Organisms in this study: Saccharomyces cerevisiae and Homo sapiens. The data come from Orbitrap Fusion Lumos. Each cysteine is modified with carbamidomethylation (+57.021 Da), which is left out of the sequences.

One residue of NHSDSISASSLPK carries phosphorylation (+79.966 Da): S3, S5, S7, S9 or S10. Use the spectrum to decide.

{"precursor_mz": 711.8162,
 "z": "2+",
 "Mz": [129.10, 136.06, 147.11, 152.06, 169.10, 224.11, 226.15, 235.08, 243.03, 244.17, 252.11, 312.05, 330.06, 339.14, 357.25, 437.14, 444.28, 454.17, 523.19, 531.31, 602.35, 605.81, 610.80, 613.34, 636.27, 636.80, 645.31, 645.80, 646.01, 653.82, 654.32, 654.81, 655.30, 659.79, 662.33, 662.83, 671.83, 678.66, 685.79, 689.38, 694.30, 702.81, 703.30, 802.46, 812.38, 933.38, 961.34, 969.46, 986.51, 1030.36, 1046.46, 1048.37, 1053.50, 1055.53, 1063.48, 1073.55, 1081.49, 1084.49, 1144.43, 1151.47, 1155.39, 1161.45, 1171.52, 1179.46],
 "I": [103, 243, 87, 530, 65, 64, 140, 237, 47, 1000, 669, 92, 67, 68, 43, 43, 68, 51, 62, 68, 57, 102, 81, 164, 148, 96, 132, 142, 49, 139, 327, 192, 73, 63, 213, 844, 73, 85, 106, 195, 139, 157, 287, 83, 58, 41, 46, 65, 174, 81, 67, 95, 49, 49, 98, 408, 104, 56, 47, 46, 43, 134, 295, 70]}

Putting the modification on S5 matches b3+ at 339.14, y9+ at 969.46 and y10+ at 1084.49; putting it on S3 does not. Putting the modification on S5 matches y7+ at 689.38 and y8+ at 802.46; putting it on S7 does not. What is seen for y5+ at 531.31, y7+ at 689.38 and y8+ at 802.46 fits S5 and does not fit S9. The site is S5, that is, NHSDS[Phospho]ISASSLPK.

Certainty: 0.98
Annotated peaks: 147.11 (y1+); 244.17 (y2+); 357.25 (y3+); 444.28 (y4+); 531.31 (y5+); 602.35 (y6+); 689.38 (y7+); 802.46 (y8+); 969.46 (y9+); 1084.49 (y10+); 1171.52 (y11+); 252.11 (b2+); 339.14 (b3+); 454.17 (b4+); 1179.46 (b11+); 129.10 (y1-H2O+); 226.15 (y2-H2O+); 986.51 (y10-H3PO4+); 1073.55 (y11-H3PO4+); 605.81 (y12-H3PO4++); 235.08 (b2-NH3+); 437.14 (b4-NH3+); 523.19 (b5-H3PO4+); 636.27 (b6-H3PO4+); 961.34 (b9-H2O+); 1048.37 (b10-H2O+); 1081.49 (b11-H3PO4+); 1161.45 (b11-H2O+); 224.11 (a2+); 1151.47 (a11+); 662.83 (p-H3PO4++); 702.81 (p-H2O++); 703.30 (p-NH3++)